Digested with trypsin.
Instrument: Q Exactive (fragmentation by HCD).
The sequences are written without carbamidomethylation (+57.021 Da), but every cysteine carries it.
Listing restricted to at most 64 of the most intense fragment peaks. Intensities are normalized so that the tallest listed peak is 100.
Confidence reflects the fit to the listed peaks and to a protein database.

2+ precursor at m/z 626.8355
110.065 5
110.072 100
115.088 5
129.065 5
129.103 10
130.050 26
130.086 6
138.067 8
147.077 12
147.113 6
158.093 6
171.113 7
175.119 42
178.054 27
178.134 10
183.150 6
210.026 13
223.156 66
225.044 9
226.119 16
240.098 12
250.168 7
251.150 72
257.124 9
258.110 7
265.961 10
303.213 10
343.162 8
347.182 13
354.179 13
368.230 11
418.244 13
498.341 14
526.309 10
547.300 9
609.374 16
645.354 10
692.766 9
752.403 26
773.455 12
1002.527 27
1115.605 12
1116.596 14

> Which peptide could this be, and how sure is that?
1) HLNDLLEDRK (0.99)

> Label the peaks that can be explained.
- immonium H, 110.072
- y1-H2O, 129.103
- y1-NH3, 130.086
- y1, 147.113
- a2, 223.156
- b2, 251.150
- y2, 303.213
- internal LND, 343.162
- b3-H2O, 347.182
- y3, 418.244
- y6, 773.455
- y8, 1002.527
- y9, 1115.605

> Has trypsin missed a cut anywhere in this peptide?
Yes, 1: after R9.

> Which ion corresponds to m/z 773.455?
The peak at m/z 773.455 is the ion y6, which here means the last 6 residues (LLEDRK), charge 1+.